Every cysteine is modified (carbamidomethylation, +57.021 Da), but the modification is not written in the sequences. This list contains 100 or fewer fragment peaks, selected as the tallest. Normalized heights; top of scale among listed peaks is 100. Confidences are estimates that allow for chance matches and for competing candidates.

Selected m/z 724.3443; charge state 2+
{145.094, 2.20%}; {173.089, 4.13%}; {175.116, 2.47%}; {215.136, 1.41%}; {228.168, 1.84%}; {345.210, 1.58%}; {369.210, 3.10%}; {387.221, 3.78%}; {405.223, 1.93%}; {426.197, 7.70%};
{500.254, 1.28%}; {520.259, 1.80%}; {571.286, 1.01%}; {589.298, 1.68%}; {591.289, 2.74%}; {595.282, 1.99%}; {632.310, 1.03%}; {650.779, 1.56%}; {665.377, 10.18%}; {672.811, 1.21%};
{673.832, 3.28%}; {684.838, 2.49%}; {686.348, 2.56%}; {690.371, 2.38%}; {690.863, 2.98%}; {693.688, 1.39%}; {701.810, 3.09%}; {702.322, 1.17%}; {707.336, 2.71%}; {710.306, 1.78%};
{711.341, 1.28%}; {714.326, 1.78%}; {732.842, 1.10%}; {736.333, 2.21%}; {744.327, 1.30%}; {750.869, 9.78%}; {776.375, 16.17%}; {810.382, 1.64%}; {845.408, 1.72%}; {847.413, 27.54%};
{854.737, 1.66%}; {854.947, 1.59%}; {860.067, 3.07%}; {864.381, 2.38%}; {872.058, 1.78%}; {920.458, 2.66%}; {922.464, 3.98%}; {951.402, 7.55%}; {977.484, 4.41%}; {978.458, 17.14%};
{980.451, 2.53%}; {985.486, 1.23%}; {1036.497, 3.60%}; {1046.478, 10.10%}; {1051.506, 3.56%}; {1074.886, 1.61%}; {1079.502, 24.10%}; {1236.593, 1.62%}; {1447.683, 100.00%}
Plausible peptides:
- NPGQEIVDSEFGR | fairly high, 90%
Modifications: none
Theoretical neutral mass: 1446.6739 Da
Share of listed intensity explained: 34%
Bonds covered: 6 of 12
Neutral mass: 1446.674 Da
Order taken from the database: N1-P2, G3-Q4, I6-V7, S9-G12
Interpreted peaks: 175.12 [y(1)]; 595.28 [y(5)]; 710.31 [y(6)]; 922.46 [y(8)]; 1051.51 [y(9)]; 1236.59 [y(11)]; 1447.68 [parent]

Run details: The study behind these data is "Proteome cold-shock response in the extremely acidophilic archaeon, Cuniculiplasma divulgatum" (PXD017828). The sample material stems from Cuniculiplasma divulgatum. Sample details: strain: S5 (JCM 30642T); material: cells; medium: modified DSMZ medium 88. The digest was prepared with trypsin.